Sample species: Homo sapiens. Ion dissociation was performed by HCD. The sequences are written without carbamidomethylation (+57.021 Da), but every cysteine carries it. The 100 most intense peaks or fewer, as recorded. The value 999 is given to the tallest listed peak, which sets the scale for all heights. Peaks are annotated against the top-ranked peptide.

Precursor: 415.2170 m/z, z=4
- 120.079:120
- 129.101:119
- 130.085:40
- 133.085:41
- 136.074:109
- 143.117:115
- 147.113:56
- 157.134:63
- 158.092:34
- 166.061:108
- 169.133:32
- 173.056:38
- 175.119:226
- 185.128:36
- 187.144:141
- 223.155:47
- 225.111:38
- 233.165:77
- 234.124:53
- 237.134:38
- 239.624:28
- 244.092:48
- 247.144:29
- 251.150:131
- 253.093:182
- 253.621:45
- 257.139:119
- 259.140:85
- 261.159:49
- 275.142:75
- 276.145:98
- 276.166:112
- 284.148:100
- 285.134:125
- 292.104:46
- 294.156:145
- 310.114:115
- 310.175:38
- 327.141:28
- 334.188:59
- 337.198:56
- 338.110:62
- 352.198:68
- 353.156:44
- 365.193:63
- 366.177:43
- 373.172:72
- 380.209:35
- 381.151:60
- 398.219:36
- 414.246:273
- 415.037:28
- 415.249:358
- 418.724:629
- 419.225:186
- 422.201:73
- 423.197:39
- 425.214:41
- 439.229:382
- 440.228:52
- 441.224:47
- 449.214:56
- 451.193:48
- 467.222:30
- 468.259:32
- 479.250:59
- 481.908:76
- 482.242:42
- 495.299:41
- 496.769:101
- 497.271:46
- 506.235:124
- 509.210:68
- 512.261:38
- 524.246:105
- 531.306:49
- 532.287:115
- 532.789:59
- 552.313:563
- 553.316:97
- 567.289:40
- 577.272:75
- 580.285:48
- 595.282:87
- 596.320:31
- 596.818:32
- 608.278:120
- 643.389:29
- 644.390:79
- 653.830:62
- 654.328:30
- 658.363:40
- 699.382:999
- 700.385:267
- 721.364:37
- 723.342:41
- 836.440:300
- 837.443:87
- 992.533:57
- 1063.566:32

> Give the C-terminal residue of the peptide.
R (arginine).

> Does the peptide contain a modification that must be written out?
No modifications to list.

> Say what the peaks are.
175.119 -> y1 +R, 276.166 -> y2 +T, 439.229 -> y3 +Y, 552.313 -> y4 +I, 699.382 -> y5 +F, 836.440 -> y6 +H, 418.724 -> y6 2+, 468.259 -> y7 2+ +V, 992.533 -> y8 +G, 496.769 -> y8 2+, 1063.566 -> y9 +A, 532.287 -> y9 2+, 596.320 -> y11 2+ +GA, 653.830 -> y12 2+ +D, 481.908 -> y13 3+ +H, 352.198 -> b3 +TIH, 467.222 -> b4 +D, 524.246 -> b5 +G, 595.282 -> b6 +A, 723.342 -> b8 +AG, 158.092 -> y1-NH3, 259.140 -> y2-NH3, 422.201 -> y3-NH3, 334.188 -> b3-H2O, 449.214 -> b4-H2O, 225.111 -> b4-H2O 2+, 506.235 -> b5-H2O, 253.621 -> b5-H2O 2+, 577.272 -> b6-H2O, 187.144 -> a2, 567.289 -> a6, 173.056 -> DG internal, 223.155 -> IH-CO internal, 233.165 -> FI-CO internal, 237.134 -> VH internal, 244.092 -> DGA internal, 251.150 -> IH internal, 253.093 -> HD internal, 257.139 -> HF-CO internal, 261.159 -> FI internal, 285.134 -> HF internal, 294.156 -> GVH internal, 310.114 -> HDG internal, 365.193 -> AGVH internal, 366.177 -> IHD internal, 381.151 -> HDGA internal, 398.219 -> HFI internal, 423.197 -> IHDG internal, 441.224 -> GVHF internal, 120.079 -> immonium F, 136.074 -> immonium Y, 419.225 -> y6 2+ M+1, 440.228 -> y3 M+1, 482.242 -> y13 3+ M+1, 497.271 -> y8 2+ M+1, 532.789 -> y9 2+ M+1, 553.316 -> y4 M+1, 596.818 -> y11 2+ M+1, 654.328 -> y12 2+ M+1, 700.385 -> y5 M+1, 837.443 -> y6 M+1

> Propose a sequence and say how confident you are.
TIHDGAAGVHFIYTR
Confidence: 99%